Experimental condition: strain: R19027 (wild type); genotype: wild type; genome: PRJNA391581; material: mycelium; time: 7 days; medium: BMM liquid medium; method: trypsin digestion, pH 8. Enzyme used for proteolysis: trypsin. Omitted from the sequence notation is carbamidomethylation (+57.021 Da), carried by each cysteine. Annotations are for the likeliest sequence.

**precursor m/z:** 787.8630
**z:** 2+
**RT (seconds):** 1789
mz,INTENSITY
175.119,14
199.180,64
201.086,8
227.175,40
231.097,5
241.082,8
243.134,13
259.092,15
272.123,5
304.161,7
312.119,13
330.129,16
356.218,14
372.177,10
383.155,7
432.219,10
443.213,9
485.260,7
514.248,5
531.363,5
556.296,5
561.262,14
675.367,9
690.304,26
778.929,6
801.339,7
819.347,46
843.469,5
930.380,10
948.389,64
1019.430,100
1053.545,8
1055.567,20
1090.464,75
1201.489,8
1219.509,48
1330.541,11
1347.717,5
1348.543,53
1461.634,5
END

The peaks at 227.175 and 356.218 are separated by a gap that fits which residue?
The two peaks differ by 129.043; this matches glutamate (E), residue mass 129.043.

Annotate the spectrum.
y1 (175.119) | y2 (304.161) | y3 (432.219) | y4 (561.262) | y5 (690.304) | y6 (819.347) | y7 (948.389) | y8 (1019.430) | y9 (1090.464) | y10 (1219.509) | y11 (1348.543) | y12 (1461.634) | b2 (227.175) | b3 (356.218) | b4 (485.260) | b5 (556.296) | y6-H2O (801.339) | y7-H2O (930.380) | y10-H2O (1201.489) | y11-H2O (1330.541) | a2 (199.180) | internal EA (201.086) | internal EE-CO (231.097) | internal EE-H2O (241.082) | internal LE (243.134) | internal EE (259.092) | internal EAA (272.123) | internal EEA-H2O (312.119) | internal EEA (330.129) | internal LEE (372.177) | internal LEEA (443.213)

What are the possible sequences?
LLEEAAEEEEQER (confidence 99%)

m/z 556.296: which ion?
m/z 556.296 is b5: the first 5 residues (LLEEA), charge 1+.

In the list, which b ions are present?
b2, b3, b4 and b5.

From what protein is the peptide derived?
ADF-H domain-containing protein (SMACR_01871, A0A8S8ZX27), residues 145 to 157.